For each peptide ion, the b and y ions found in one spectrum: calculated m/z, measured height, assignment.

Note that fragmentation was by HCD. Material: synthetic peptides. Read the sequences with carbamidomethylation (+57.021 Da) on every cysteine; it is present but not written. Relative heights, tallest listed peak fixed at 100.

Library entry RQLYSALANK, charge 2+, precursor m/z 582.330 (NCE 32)
147.113 <54> y1
261.156 <68> y2
285.167 <3> b2
332.193 <35> y3
360.195 <9> b6^2
398.251 <10> b3
416.737 <8> b7^2
445.277 <12> y4
452.256 <3> b8^2
516.314 <2> y5
561.314 <11> b4
603.346 <6> y6
648.346 <17> b5
719.383 <88> b6
766.409 <5> y7
832.468 <95> b7
879.493 <3> y8
903.505 <100> b8
1007.552 <3> y9
1017.548 <45> b9

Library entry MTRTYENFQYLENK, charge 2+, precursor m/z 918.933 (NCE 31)
147.113 <25> y1
233.095 <3> b2
261.156 <100> y2
389.197 <11> b3
390.198 <39> y3
448.700 <5> b7^2
490.244 <5> b4
503.282 <34> y4
522.234 <17> b8^2
586.264 <28> b9^2
653.308 <8> b5
666.346 <27> y5
667.795 <19> b10^2
724.337 <3> b11^2
724.838 <2> y11^2
782.350 <24> b6
794.404 <8> y6
802.889 <2> y12^2
853.413 <2> y13^2
896.393 <32> b7
941.473 <5> y7
1043.462 <27> b8
1055.516 <7> y8
1171.520 <71> b9
1184.558 <4> y9
1334.583 <46> b10
1347.622 <2> y10
1447.667 <34> b11
1448.669 <34> y11
1576.710 <42> b12
1690.753 <10> b13

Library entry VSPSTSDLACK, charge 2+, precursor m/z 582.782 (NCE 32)
147.113 <4> y1
187.108 <11> b2
307.143 <8> y2
378.181 <6> y3
489.732 <100> y9^2
491.265 <7> y4
533.248 <8> y10^2
606.292 <4> y5
693.324 <11> y6
794.371 <22> y7
881.403 <29> y8
978.456 <22> y9
1065.488 <3> y10